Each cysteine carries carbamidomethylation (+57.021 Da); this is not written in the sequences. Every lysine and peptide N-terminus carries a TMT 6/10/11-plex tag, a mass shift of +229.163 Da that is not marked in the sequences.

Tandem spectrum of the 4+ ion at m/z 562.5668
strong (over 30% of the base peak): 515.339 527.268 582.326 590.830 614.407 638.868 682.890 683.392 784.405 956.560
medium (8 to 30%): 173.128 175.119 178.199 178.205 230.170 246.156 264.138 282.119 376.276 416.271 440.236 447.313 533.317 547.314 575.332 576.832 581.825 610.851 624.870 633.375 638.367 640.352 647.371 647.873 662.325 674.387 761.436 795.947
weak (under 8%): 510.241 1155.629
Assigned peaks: {"y(1)": 175.119, "y(2)": 246.156, "y(4)": 440.236, "y(5)": 527.268, "y(5)(2+)": 264.138, "y(6)": 640.352, "y(8)": 784.405, "b(2)": 416.271, "b(3)": 515.339, "b(4)": 614.407, "b(8)": 956.560, "b(9)(2+)": 547.314, "b(10)(2+)": 590.830, "b(11)(2+)": 647.371, "b(12)(2+)": 682.890, "y(5)-NH3": 510.241, "b(10)-H2O(2+)": 581.825, "b(11)-H2O(2+)": 638.367, "int(SGH)": 282.119, "whole tag": 230.170, "b(10)-H2O(2+) 13C": 582.326, "b(11)-H2O(2+) 13C": 638.868, "b(11)(2+) 13C": 647.873, "b(12)(2+) 13C": 683.392}
Best hit: VSVVLGGDHSLAVGSISGHAR
Est. probability: 99%
Chemical formula: C94[13C]4H164N29[15N]O30
Theoretical neutral mass: 2246.2334 Da
Share of listed intensity explained: 76%
Bonds covered: 14 of 20
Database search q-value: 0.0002
Protein match: Arginase-1 (Arg1, Q61176)

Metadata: The sample originates from Mus musculus. Recorded for this sample: run type: fraction series; material: liver; genotype: Hlcs floxed; time: 24 h fasted; tmt mix: eGFP-injected control and iCre-injected Hlcs liver knockout; fraction: 10. Digestion was done with trypsin. Instrument: Orbitrap Fusion Lumos; fragmentation: HCD.